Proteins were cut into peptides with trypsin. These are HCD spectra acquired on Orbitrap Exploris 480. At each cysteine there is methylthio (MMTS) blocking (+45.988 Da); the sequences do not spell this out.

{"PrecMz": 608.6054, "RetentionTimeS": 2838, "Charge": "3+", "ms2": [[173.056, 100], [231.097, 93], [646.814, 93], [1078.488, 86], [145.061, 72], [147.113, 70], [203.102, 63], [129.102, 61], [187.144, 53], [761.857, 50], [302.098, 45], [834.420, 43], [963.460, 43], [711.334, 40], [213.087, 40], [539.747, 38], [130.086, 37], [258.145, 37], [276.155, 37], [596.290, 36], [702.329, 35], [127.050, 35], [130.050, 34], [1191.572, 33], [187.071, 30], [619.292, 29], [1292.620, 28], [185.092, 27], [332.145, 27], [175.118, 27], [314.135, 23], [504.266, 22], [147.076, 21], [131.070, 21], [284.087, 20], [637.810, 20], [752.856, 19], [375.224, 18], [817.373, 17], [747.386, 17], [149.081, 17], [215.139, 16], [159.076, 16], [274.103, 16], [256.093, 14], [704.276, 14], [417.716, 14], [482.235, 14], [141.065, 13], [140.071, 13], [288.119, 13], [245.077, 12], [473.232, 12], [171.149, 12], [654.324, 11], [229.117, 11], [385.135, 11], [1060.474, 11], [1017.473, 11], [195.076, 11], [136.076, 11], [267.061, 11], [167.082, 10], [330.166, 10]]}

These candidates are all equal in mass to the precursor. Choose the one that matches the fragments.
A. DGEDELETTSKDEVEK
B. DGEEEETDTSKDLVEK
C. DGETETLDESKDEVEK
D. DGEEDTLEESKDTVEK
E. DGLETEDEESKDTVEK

DGETETLDESKDEVEK, choice C. Matching b and y ions: 11 for A, 6 for B, 20 for C, 6 for D and 4 for E.

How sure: 99%
Interpreted peaks:
| m/z | ion |
|---|---|
| 147.113 | y1+ |
| 276.155 | y2+ |
| 375.224 | y3+ |
| 504.266 | y4+ |
| 619.292 | y5+ |
| 747.386 | y6+ |
| 834.420 | y7+ |
| 417.716 | y7++ |
| 963.460 | y8+ |
| 482.235 | y8++ |
| 1078.488 | y9+ |
| 539.747 | y9++ |
| 1191.572 | y10+ |
| 596.290 | y10++ |
| 1292.620 | y11+ |
| 646.814 | y11++ |
| 711.334 | y12++ |
| 761.857 | y13++ |
| 173.056 | b2+ |
| 302.098 | b3+ |
| 129.102 | y1-H2O+ |
| 130.086 | y1-NH3+ |
| 258.145 | y2-H2O+ |
| 473.232 | y8-H2O++ |
| 1060.474 | y9-H2O+ |
| 637.810 | y11-H2O++ |
| 702.329 | y12-H2O++ |
| 752.856 | y13-H2O++ |
| 817.373 | y14-H2O++ |
| 284.087 | b3-H2O+ |
| 385.135 | b4-H2O+ |
| 145.061 | a2+ |
| 274.103 | a3+ |
| 159.076 | internal GE-CO |
| 187.071 | internal GE |
| 187.144 | internal TL-CO |
| 203.102 | internal ET-CO |
| 213.087 | internal ET-H2O |
| 215.139 | internal TL |
| 229.117 | internal LD |
| 231.097 | internal ET |
| 245.077 | internal DE |
| 288.119 | internal GET |
| 314.135 | internal TET-H2O |
| 330.166 | internal TLD |
| 332.145 | internal TET |